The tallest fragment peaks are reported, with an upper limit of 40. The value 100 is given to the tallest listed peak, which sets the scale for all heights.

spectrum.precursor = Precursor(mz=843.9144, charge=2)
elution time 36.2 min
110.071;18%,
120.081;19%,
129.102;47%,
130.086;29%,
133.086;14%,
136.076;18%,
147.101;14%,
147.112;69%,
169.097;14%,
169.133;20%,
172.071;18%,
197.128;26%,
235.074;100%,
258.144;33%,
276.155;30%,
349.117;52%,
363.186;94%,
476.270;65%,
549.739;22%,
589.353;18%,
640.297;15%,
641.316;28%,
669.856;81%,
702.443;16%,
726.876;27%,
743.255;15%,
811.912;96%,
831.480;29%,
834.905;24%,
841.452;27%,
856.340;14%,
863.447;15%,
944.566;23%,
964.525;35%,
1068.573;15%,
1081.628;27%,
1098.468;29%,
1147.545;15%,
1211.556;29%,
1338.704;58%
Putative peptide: M[Oxidation]SNPC[Carbamidomethyl]HIELILSEK 99%
Modified residues: oxidation on M1 and carbamidomethylation on C5
Precursor mass error: +1.5 ppm
Explained intensity: 78%
Measured neutral mass: 1685.814 Da
Specificity: one end was not made by the enzyme
Peak assignments: [(110.071, "immonium H"), (129.102, "y1-18"), (130.086, "y1-17"), (147.112, "y1"), (235.074, "b2"), (258.144, "y2-18"), (276.155, "y2"), (349.117, "b3"), (363.186, "y3"), (476.270, "y4"), (549.739, "b9^2"), (589.353, "y5"), (669.856, "y11^2"), (702.443, "y6"), (726.876, "y12^2"), (743.255, "b6"), (811.912, "p-64^2"), (831.480, "y7"), (834.905, "p-18^2"), (856.340, "b7"), (944.566, "y8"), (1081.628, "y9"), (1098.468, "b9"), (1211.556, "b10"), (1338.704, "y11")]

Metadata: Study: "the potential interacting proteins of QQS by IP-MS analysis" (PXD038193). Species of origin: Arabidopsis thaliana. The study looks for proteins that interact with QQS in Arabidopsis anthers at flower stages 12-15. Anthers from plants overexpressing tagged QQS (35S:QQS-Flag or 35S:QQS-GFP) and from wild type were immunoprecipitated with anti-FLAG or anti-GFP and analysed by MS. Wild type serves as the background control for each tag. Sample conditions: material: anthers; time: flower stage 12-15; genotype: QQS overexpression (35S:QQS-GFP); extract: anti-GFP immunoprecipitation. The digesting enzyme was trypsin. Data were collected with HCD fragmentation on LTQ.